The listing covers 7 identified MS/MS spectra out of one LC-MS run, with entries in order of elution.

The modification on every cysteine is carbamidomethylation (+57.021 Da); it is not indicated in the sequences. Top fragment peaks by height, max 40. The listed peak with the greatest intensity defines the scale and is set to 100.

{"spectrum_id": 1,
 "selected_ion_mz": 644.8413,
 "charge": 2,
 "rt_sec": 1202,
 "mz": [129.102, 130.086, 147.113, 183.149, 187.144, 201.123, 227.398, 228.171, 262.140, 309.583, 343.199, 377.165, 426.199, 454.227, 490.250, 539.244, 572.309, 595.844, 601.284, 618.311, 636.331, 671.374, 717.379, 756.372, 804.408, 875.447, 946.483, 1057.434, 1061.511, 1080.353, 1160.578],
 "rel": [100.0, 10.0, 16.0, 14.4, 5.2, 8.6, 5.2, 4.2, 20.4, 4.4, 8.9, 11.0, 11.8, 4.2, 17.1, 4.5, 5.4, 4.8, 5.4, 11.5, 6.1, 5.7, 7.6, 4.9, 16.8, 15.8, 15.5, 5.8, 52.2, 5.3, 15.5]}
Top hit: KVDAASVQLDDK (prob. 99%)
Identified fragments: 129.102 y1-H2O; 1061.511 y10; 262.140 y2; 490.250 y4; 804.408 y7; 147.113 y1; 875.447 y8; 946.483 y9; 1160.578 y11; 618.311 y5; 377.165 y3; 130.086 y1-NH3; 343.199 b3; 717.379 y6; 636.331 p-NH3^2; 671.374 b7; 572.309 b6; 601.284 y5-NH3; 228.171 b2

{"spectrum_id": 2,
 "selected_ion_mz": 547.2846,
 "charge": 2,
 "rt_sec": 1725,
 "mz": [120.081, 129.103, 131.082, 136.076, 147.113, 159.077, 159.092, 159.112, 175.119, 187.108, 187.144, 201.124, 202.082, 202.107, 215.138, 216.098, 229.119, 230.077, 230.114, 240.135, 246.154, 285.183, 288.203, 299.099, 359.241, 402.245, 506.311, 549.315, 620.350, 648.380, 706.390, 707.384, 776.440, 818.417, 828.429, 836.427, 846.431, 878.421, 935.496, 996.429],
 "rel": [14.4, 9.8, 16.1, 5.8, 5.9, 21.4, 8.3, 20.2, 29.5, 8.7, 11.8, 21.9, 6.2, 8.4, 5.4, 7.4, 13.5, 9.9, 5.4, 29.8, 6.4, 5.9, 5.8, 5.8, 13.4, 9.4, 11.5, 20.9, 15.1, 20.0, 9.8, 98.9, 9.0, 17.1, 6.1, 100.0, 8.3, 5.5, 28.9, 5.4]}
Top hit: ASVESNFALR (prob. 99%)
Identified fragments: 836.427 y7; 707.384 y6; 240.135 b3-H2O; 175.119 y1; 935.496 y8; 201.124 int. VE-CO; 159.077 b2; 159.112 int. SV-CO; 818.417 y7-H2O; 131.082 a2; 620.350 y5; 120.081 immonium F; 229.119 int. VE; 359.241 y3; 506.311 y4; 187.108 int. SV; 202.082 int. SN; 288.203 y2

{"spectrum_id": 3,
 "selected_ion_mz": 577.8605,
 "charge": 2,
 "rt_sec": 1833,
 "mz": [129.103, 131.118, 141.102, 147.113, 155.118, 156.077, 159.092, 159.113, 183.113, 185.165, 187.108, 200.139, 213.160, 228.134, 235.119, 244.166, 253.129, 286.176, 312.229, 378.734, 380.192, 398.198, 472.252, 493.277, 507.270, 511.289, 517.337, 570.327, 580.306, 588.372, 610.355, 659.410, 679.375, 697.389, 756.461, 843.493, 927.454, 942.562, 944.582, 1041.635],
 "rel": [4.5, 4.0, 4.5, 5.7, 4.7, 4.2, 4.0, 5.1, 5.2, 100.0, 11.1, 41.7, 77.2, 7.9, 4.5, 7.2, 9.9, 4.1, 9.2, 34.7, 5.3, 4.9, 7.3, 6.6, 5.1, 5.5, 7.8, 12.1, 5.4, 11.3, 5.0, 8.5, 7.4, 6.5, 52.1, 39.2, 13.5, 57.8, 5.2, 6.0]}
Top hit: IVVSPAAGTIVK (prob. 99%)
Identified fragments: 185.165 a2; 213.160 b2; 942.562 y10; 756.461 y8; 843.493 y9; 378.734 y8^2; 588.372 y6; 187.108 int. VS; 312.229 b3; 659.410 y7; 517.337 y5; 1041.635 y11; 147.113 y1; 511.289 int. PAAGTI; 159.113 int. VS-CO; 129.103 y1-H2O; 286.176 y6-NH3^2

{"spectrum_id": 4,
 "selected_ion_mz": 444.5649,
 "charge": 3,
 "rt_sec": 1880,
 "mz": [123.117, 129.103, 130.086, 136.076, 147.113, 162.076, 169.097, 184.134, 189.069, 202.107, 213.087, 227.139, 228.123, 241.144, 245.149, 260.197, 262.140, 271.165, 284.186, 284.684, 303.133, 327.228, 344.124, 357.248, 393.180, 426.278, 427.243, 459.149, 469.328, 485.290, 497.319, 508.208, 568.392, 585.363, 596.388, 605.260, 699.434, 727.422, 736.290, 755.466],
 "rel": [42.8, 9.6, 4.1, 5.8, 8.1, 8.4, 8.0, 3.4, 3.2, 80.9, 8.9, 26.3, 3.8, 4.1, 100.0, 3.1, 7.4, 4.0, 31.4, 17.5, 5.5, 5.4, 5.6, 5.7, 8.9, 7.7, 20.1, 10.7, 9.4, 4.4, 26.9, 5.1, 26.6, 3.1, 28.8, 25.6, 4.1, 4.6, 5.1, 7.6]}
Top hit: RGVLAVMPDMDK (prob. 99%)
Identified fragments: 596.388 b6; 497.319 b5; 568.392 a6; 605.260 y5; 129.103 y1-H2O; 393.180 y3; 147.113 y1; 426.278 b4; 262.140 y2; 303.133 y5^2; 508.208 y4; 727.422 b7; 130.086 y1-NH3; 699.434 a7

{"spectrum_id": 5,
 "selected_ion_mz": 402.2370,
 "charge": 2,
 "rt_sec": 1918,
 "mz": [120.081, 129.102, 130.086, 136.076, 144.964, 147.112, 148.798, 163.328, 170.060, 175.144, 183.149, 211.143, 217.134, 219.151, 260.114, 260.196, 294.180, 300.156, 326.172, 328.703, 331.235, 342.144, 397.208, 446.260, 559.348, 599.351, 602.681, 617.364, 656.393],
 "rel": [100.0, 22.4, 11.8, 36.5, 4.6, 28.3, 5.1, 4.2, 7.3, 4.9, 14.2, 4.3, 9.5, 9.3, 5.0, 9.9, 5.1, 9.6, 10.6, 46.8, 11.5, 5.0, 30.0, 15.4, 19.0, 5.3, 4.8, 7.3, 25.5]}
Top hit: FPIDAIK (prob. 98%)
Identified fragments: 120.081 immonium F; 328.703 y6^2; 397.208 int. PIDA; 147.112 y1; 656.393 y6; 129.102 y1-H2O; 559.348 y5; 446.260 y4; 183.149 int. PI-CO; 130.086 y1-NH3; 331.235 y3; 326.172 int. PID; 260.196 y2; 300.156 int. IDA; 217.134 a2; 211.143 int. PI

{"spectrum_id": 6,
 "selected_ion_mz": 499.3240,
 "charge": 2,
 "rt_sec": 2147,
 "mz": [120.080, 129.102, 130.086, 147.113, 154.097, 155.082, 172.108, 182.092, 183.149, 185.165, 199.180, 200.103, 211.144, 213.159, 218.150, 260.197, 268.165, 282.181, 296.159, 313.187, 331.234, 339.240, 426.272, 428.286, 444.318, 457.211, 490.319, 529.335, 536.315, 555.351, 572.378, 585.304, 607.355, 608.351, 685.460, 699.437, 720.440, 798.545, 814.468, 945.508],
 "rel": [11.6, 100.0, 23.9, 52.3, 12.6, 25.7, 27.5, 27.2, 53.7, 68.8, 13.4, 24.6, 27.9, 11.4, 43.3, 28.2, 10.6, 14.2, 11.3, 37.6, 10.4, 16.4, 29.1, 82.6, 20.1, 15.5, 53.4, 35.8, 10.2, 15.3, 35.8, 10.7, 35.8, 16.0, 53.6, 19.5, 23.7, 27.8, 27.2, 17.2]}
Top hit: QAIIQAIIK (prob. 99%)
Identified fragments: 129.102 y1-H2O; 685.460 y6; 490.319 p-H2O^2; 147.113 y1; 313.187 b3; 572.378 y5; 607.355 b6-H2O; 426.272 b4; 260.197 y2; 798.545 y7; 172.108 a2; 182.092 b2-H2O; 200.103 b2; 130.086 y1-NH3; 720.440 b7-H2O; 444.318 y4; 555.351 y5-NH3; 296.159 b3-NH3; 536.315 b5-H2O
Likely co-fragmented peptide: VIKPIMDGLTPIAK [z=3] - 213.159 b2; 218.150 y2; 331.234 y3; 428.286 y4; 529.335 y5; 699.437 y7; 814.468 y8; 945.508 y9

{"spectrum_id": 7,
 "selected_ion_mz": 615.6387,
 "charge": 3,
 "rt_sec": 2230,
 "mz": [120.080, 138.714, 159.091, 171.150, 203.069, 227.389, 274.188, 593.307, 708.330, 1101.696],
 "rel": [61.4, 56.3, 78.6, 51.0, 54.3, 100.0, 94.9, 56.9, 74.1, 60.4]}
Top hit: SDELKEPQPLDFGDVR (prob. 90%)
Identified fragments: 274.188 y2; 708.330 y6; 120.080 immonium F; 593.307 y5; 203.069 b2

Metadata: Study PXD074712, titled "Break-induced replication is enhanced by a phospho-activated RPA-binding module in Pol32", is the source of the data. The study's record names Escherichia coli and Saccharomyces cerevisiae. Sample details: material: recombinant Trx-Pol32 RBM (aa 248-264) fusion protein expressed in E. coli; treatment: in vitro kinase reaction with TAP-tagged Cdc5. The protease used was trypsin. The peptide ions were fragmented by HCD; the mass spectrometer was Orbitrap Exploris 480.